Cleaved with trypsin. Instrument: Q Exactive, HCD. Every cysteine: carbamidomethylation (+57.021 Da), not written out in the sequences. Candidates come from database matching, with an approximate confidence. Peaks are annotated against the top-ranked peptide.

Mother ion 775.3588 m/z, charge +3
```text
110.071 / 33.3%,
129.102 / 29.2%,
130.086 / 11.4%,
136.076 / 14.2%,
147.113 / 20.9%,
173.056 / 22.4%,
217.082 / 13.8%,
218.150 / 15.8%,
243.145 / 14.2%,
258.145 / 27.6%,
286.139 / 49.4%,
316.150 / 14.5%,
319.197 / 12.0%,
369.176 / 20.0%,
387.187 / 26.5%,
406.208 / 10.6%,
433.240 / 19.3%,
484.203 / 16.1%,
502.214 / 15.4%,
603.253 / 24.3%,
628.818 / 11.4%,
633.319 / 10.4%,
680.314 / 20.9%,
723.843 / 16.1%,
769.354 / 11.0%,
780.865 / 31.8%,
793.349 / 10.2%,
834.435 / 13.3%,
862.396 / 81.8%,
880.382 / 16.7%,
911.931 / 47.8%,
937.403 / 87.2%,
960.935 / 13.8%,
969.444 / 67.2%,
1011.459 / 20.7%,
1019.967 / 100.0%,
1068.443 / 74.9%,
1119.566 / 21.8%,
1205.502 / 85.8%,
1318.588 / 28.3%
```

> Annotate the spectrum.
{"imm H": 110.071, "y1-H2O": 129.102, "y1-NH3": 130.086, "imm Y": 136.076, "y1": 147.113, "b2": 173.056, "internal-TD": 217.082, "y2": 218.150, "internal-NK": 243.145, "a3": 258.145, "b3": 286.139, "internal-TDV": 316.150, "y3": 319.197, "b4-H2O": 369.176, "b4": 387.187, "internal-YNK": 406.208, "y4": 433.240, "b5-H2O": 484.203, "b5": 502.214, "y11 2+": 603.253, "b11 2+": 628.818, "y6": 633.319, "y18 3+": 680.314, "y13 2+": 723.843, "prec-H2O 3+": 769.354, "y14 2+": 780.865, "y7": 793.349, "y15 2+": 862.396, "y8": 880.382, "y16 2+": 911.931, "y9": 937.403, "y17-NH3 2+": 960.935, "y17 2+": 969.444, "y18-NH3 2+": 1011.459, "y18 2+": 1019.967, "y10": 1068.443, "b10": 1119.566, "y11": 1205.502, "y12": 1318.588}

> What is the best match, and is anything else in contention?
  DGLTDVYNKIHMGSCAENTAK, firm